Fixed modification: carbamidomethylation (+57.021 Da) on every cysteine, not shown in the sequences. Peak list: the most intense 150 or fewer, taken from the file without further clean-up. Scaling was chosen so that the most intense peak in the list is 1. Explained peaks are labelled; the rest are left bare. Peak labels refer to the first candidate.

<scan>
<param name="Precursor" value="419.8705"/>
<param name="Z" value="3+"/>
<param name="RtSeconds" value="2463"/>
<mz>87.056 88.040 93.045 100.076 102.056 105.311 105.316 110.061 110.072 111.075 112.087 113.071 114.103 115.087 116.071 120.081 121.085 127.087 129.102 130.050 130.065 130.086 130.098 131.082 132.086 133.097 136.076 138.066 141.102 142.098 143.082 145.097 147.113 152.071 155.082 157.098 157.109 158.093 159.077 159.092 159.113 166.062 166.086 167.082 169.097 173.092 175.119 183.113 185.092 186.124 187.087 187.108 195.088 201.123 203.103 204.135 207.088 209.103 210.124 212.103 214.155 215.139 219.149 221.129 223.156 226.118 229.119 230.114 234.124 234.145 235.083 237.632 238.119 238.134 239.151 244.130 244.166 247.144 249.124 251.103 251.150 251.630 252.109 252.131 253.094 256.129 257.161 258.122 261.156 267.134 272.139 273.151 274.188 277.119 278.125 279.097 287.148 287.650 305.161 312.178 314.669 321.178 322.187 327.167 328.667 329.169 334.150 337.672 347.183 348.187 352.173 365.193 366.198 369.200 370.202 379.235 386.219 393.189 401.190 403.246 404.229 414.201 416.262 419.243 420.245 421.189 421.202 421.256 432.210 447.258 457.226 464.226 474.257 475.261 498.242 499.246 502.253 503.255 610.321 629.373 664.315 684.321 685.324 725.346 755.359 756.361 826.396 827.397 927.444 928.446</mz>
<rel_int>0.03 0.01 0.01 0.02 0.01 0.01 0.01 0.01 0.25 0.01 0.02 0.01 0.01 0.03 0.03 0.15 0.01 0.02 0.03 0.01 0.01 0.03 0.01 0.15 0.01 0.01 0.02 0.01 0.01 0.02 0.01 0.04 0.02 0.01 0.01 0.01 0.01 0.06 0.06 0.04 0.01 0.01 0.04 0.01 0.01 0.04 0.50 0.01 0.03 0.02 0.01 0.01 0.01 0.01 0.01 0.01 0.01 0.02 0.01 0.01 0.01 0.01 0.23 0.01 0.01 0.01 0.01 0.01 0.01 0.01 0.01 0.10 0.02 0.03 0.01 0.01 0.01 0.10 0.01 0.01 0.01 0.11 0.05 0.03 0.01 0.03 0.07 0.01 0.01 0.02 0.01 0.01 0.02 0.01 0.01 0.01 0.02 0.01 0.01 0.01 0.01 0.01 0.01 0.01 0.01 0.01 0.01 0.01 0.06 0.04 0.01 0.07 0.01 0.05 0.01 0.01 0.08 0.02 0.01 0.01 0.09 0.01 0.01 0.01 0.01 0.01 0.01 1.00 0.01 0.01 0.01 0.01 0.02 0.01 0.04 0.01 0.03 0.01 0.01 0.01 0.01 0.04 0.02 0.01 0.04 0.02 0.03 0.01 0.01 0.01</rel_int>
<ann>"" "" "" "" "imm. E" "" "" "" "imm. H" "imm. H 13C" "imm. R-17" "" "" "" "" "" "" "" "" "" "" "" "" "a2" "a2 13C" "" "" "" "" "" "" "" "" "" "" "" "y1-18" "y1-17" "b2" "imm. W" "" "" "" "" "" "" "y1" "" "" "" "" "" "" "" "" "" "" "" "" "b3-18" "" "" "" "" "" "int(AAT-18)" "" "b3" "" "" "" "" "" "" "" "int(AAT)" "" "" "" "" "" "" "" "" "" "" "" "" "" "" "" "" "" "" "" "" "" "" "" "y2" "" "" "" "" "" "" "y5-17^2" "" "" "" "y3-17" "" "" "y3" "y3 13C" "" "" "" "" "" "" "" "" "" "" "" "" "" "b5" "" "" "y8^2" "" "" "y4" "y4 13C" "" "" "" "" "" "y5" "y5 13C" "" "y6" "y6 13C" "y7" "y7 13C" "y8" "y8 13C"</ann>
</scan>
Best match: SAATTAAWEGHR
Assignment confidence: 99%
Alternatives: none
PTMs: none | Chemical formula: C53H80N18O18 | Precursor mass error: -0.1 ppm | Explained intensity: 30% | Bonds covered: 10 of 11 | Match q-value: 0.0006 | Peptide ends: one end was not made by the enzyme | Stretches of unproven order: S1-A2

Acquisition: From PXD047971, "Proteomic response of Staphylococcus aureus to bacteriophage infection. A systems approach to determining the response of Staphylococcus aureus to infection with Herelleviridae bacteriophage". The sample analysed here came from Staphylococcus aureus. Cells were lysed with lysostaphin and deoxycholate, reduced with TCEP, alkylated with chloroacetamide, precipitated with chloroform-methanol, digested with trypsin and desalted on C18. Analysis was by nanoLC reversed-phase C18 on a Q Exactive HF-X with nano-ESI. Experimental condition: strain: SA191REV (sequence type 239); material: cells; medium: LB. The proteins were cleaved with trypsin.